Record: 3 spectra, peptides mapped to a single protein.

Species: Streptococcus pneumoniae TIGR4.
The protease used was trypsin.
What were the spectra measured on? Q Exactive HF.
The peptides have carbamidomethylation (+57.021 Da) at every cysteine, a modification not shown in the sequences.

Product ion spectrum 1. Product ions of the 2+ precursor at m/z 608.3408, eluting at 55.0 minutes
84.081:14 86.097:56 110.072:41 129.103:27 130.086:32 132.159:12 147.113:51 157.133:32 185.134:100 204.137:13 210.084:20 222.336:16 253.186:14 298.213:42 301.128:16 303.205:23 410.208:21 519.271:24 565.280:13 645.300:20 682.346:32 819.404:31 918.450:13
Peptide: IALVHYTDGVK
Match confidence: firm
Runners-up: -
Ions assigned:
* 147.113 = y1 +K
* 303.205 = y3 +GV
* 519.271 = y5 +TD
* 682.346 = y6 +Y
* 819.404 = y7 +H
* 410.208 = y7^2
* 918.450 = y8 +V
* 298.213 = b3 +IAL
* 129.103 = y1-H2O
* 130.086 = y1-NH3
* 157.133 = a2
* 84.081 = imm. K-NH3
* 86.097 = imm. L/I
* 110.072 = imm. H

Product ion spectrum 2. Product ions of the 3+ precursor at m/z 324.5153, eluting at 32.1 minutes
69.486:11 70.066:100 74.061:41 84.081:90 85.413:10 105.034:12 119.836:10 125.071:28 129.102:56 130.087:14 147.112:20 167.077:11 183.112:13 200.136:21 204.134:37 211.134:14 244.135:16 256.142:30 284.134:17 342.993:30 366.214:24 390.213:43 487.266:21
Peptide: KAPSTPWGK
Match confidence: firm
Runners-up: -
Ions assigned:
* 147.112 = y1 +K
* 74.061 = y1^2
* 204.134 = y2 +G
* 390.213 = y3 +W
* 487.266 = y4 +P
* 244.135 = y4^2
* 129.102 = y1-H2O
* 130.087 = y1-NH3
* 183.112 = b2-NH3
* 366.214 = b4-H2O
* 70.066 = imm. P
* 84.081 = imm. K-NH3

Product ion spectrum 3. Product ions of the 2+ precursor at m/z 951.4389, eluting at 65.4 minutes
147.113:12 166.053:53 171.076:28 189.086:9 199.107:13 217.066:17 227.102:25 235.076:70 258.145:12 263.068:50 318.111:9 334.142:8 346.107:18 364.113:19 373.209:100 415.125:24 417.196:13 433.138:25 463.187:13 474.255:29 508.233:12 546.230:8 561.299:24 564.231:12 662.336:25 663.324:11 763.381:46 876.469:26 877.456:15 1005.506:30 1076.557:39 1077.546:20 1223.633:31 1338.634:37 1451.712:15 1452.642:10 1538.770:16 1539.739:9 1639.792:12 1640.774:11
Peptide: N(+0.98)M(+15.99)TSLDFAEITTSTPEK
Match confidence: firm
Runners-up: -
Ions assigned:
* 147.113 = y1 +K
* 373.209 = y3 +PE
* 474.255 = y4 +T
* 561.299 = y5 +S
* 662.336 = y6 +T
* 763.381 = y7 +T
* 876.469 = y8 +I
* 1005.506 = y9 +E
* 1076.557 = y10 +A
* 1223.633 = y11 +F
* 1338.634 = y12 +D
* 1451.712 = y13 +L
* 1538.770 = y14 +S
* 1639.792 = y15 +T
* 263.068 = b2 +N(+0.98)M(+15.99)
* 364.113 = b3 +T
* 564.231 = b5 +SL
* 258.145 = y2-H2O
* 346.107 = b3-H2O
* 433.138 = b4-H2O
* 546.230 = b5-H2O
* 235.076 = a2
* 171.076 = internal TS-H2O
* 189.086 = internal TS
* 199.107 = internal TP
* 227.102 = internal PE
* 334.142 = internal DFA
* 417.196 = internal TSLD

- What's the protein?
  Large ribosomal subunit protein uL2 (rplB, Q97SV2).

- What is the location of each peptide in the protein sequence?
  NMTSLDFAEITTSTPEK (15-31), IALVHYTDGVK (91-101), KAPSTPWGK (244-252).

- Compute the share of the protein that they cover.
  The peptides cover 37 of the 277 residues, i.e. 13%.